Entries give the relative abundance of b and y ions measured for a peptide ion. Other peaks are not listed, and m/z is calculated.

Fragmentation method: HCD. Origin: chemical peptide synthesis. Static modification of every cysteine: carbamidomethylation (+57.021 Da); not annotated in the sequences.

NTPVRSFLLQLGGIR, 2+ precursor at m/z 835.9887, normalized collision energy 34
175.119 | 100 y1
216.098 | 30 b2
288.203 | 8 y2
313.151 | 3 b3
345.224 | 8 y3
402.246 | 23 y4
458.256 | 2 b8^2
514.798 | 3 b9^2
515.330 | 19 y5
568.320 | 16 b5
578.827 | 6 b10^2
630.383 | 9 y11^2
635.369 | 3 b11^2
643.389 | 25 y6
663.880 | 2 b12^2
728.443 | 53 y13^2
748.933 | 3 b14^2
756.473 | 34 y7
778.967 | 8 y14^2
802.421 | 7 b7
869.557 | 33 y8
915.505 | 19 b8
1016.625 | 27 y9
1028.589 | 23 b9
1103.657 | 66 y10
1156.647 | 25 b10
1269.731 | 9 b11
1326.753 | 10 b12
1383.774 | 14 b13
1496.858 | 10 b14

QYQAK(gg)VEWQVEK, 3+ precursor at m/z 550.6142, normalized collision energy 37
147.113 | 69 y1
276.155 | 45 y2
292.129 | 39 b2
375.224 | 88 y3
420.188 | 17 b3
491.225 | 28 b4
503.282 | 49 y4
689.362 | 100 y5
818.404 | 97 y6
917.473 | 57 y7

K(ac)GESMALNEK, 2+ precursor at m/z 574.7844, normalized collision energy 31
147.113 | 12 y1
228.134 | 64 b2
276.155 | 16 y2
357.177 | 58 b3
390.198 | 49 y3
444.209 | 8 b4
503.282 | 30 y4
574.320 | 49 y5
646.286 | 12 b6
705.360 | 32 y6
759.371 | 4 b7
792.392 | 74 y7
873.413 | 2 b8
921.435 | 51 y8
978.456 | 100 y9
1002.456 | 1 b9

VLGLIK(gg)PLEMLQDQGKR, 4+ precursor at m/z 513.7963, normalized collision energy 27
175.119 | 2 y1
213.160 | 22 b2
244.651 | 1 y4^2
270.181 | 9 b3
360.235 | 2 y3
366.193 | 2 y6^2
369.747 | 1 b6^2
383.265 | 7 b4
422.735 | 6 y7^2
438.899 | 13 y11^3
496.349 | 4 b5
519.612 | 15 y12^3
552.777 | 15 y9^2
557.307 | 35 y13^3
595.001 | 10 y14^3
603.321 | 9 y5
609.319 | 7 y10^2
614.008 | 41 y15^3
651.703 | 16 y16^3
657.845 | 100 y11^2
731.379 | 11 y6
738.487 | 3 b6
778.914 | 36 y12^2
835.456 | 14 y13^2
844.464 | 6 y7
975.504 | 3 y8
1104.547 | 3 y9
1217.631 | 1 y10
1314.683 | 2 y11